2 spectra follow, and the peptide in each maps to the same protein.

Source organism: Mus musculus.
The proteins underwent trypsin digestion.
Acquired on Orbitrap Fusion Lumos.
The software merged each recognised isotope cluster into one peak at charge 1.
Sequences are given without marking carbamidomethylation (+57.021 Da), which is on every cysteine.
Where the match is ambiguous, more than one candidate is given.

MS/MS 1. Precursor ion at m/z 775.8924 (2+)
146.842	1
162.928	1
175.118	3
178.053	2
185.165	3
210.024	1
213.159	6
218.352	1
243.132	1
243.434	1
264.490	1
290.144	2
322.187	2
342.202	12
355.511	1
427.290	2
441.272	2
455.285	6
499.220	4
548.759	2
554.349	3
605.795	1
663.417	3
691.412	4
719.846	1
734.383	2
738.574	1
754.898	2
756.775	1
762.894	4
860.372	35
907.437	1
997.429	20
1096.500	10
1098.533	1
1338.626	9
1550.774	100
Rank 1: LVEIVHPSQEEDR, confident, 99%
Peak labels: 175.118 y1 | 290.144 y2 | 860.372 y7 | 997.429 y8 | 499.220 y8 2+ | 1096.500 y9 | 548.759 y9 2+ | 1338.626 y11 | 213.159 b2 | 342.202 b3 | 455.285 b4 | 554.349 b5 | 691.412 b6 | 185.165 a2 | 427.290 a4 | 663.417 a6 | 1550.774 parent | 243.132 EI internal | 441.272 VEIV internal

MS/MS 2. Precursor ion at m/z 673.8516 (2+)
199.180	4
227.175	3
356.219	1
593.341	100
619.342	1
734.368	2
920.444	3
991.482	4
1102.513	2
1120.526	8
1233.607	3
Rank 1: ILEAWDTNEKK, confident, 99%
Peak labels: 619.342 y5 | 734.368 y6 | 920.444 y7 | 991.482 y8 | 1120.526 y9 | 1233.607 y10 | 227.175 b2 | 356.219 b3 | 1102.513 y9-H2O | 199.180 a2

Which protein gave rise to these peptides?
Serine/threonine-protein phosphatase 6 regulatory subunit 3 (Ppp6r3, Q922D4).

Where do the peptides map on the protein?
LVEIVHPSQEEDR (195-207), ILEAWDTNEKK (437-447).

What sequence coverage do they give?
24 of 844 residues, which is 3%.